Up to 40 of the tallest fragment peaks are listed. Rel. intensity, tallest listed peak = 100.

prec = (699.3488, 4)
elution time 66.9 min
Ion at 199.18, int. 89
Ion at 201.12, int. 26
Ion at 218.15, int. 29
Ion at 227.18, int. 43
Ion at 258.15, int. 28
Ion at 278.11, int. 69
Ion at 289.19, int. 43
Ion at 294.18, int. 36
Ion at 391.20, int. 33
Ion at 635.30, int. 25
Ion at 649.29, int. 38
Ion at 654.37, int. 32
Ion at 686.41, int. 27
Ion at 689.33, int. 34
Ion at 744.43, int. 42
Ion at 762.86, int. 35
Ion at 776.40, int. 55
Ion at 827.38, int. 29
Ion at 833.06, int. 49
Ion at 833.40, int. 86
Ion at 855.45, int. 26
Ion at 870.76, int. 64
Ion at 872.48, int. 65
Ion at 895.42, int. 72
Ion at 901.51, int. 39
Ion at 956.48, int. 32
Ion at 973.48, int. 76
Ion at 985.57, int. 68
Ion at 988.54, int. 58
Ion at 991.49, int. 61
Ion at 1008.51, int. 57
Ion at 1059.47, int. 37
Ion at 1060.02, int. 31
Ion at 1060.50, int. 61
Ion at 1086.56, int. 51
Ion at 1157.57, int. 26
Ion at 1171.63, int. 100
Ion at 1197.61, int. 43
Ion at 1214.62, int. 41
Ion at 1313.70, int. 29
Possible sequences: {"ALLGSYAHSVEDTHVQIGQVHEEFK": "90%"}
PTMs: none | Elemental formula: C124H188N34O40 | Explained intensity: 36% | Backbone bonds with an ion: 11 of 24 | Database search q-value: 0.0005 | Protein match: F-BAR domain only protein 1 (FCHO1, O14526) | Location: 213-237 | Order not shown by the fragments: A1-L2, G4-A7, S9-D12, T13-H14, G18-V20, H21-E23, F24-K25
Peaks accounted for: 294.18 = y2+ +FK, 689.33 = y5+ +HEE, 973.48 = y8+ +GQV, 1086.56 = y9+ +I, 1214.62 = y10+ +Q, 1313.70 = y11+ +V, 776.40 = y13++ +TH, 991.49 = y17++, 1060.02 = y18++ +H, 833.06 = y22+++, 870.76 = y23+++ +L, 1197.61 = y10-NH3+, 258.15 = LGS internal, 833.40 = y22+++ iso1

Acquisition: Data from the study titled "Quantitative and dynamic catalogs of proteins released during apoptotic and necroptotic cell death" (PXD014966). organism=Homo sapiens. The sample: time: 3 h; method: label-free. Proteins were subjected to digestion with trypsin. Frag. method: HCD.